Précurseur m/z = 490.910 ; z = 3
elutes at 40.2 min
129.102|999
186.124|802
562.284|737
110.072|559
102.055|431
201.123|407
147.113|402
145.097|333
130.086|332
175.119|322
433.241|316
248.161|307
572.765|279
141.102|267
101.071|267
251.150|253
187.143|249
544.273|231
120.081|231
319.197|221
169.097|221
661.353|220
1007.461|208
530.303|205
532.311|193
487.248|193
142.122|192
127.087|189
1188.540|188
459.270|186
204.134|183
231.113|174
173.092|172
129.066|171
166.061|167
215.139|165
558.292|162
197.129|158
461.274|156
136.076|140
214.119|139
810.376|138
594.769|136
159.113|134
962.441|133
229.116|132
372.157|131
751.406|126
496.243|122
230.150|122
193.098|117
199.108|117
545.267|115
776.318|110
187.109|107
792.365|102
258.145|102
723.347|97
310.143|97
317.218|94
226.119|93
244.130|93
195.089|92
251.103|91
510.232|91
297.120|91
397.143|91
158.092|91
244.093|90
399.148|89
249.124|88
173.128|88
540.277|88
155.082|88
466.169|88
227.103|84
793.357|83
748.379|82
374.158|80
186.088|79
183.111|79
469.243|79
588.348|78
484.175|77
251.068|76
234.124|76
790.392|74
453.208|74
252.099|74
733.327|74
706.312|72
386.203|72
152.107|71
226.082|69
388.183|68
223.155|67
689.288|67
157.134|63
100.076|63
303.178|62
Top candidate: NVIHGSDSVENATK, probability 99%
Modifications: none; Calculated mass: 1469.7110 Da; Intensity explained: 40%; Backbone bonds with an ion: 10 of 13; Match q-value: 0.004; From protein: Nucleoside diphosphate kinase (D9Q98_001017, A0A9D4Z1R2); Species: Chlorella vulgaris; Neutral mass: 1469.708 Da
Fragment ions:
102.055 E immonium
110.072 H immonium
129.102 y_1-H2O
130.086 y_1-NH3
147.113 y_1
186.124 a_2
214.119 b_2
230.150 y_2-H2O
248.161 y_2
319.197 y_3
433.241 y_4
544.273 y_5-H2O
562.284 y_5
572.765 y_11 2+
661.353 y_6
706.312 b_7-NH3
723.347 b_7
748.379 y_7
792.365 b_8-H2O
810.376 b_8
1007.461 y_10

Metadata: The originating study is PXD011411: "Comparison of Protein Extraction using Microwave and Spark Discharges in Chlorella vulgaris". The sample was sourced from Chlorella vulgaris. Sample details: material: whole cells; treatment: spark discharge; extract: pellet; time: directly processed. enzyme=trypsin. Spectra were acquired by HCD fragmentation; the instrument was Q Exactive.